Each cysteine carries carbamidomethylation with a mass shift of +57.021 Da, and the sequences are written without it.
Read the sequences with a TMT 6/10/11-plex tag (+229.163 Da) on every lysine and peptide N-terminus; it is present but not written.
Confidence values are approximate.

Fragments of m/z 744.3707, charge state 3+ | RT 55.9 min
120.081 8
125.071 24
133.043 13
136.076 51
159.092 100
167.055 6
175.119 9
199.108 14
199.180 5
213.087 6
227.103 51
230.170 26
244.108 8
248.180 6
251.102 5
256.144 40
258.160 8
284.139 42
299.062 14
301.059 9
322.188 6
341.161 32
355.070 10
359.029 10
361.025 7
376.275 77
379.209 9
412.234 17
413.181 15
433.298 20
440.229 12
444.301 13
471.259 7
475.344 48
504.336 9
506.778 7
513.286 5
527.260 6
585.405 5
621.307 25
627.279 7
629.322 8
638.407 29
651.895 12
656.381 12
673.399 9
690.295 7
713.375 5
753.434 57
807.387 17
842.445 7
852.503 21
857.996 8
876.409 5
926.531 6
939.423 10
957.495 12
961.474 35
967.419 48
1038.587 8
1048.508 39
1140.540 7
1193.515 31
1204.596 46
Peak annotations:
376.275	y1
475.344	y2
638.407	y3
753.434	y4
852.503	y5
1038.587	y6
621.307	b3
807.387	b4
967.419	b5
1193.515	b7
939.423	a5
199.108	int. PE-CO
227.103	int. PE
413.181	int. PEW
627.279	int. PEWVD
120.081	imm(F)
133.043	imm(C(cam))
136.076	imm(Y)
159.092	imm(W)
230.170	cleaved tag
Best candidate: FEDWCPEWVDYVK 0.99
Modifications: only the fixed ones
Theoretical neutral mass: 2230.0811 Da
Mass error: +4.1 ppm
Share of listed intensity explained: 54%
Backbone bonds with an ion: 9 of 12
Measured neutral mass: 2230.090 Da
Residues whose order the peaks leave open: F1-D3, P6-E7

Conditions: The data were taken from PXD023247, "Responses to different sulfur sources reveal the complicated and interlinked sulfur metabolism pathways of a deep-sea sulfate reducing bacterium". The origin of the sample is Oceanidesulfovibrio marinus. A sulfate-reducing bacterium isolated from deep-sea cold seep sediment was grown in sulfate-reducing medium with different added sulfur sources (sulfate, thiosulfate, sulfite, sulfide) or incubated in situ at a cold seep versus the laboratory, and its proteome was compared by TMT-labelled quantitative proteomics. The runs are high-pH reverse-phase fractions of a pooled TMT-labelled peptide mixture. Recorded for this sample: run type: fraction series; strain: CS1; material: cells. Peptides were generated by digestion with trypsin. Precursors were fragmented using HCD; instrument: Q Exactive Plus.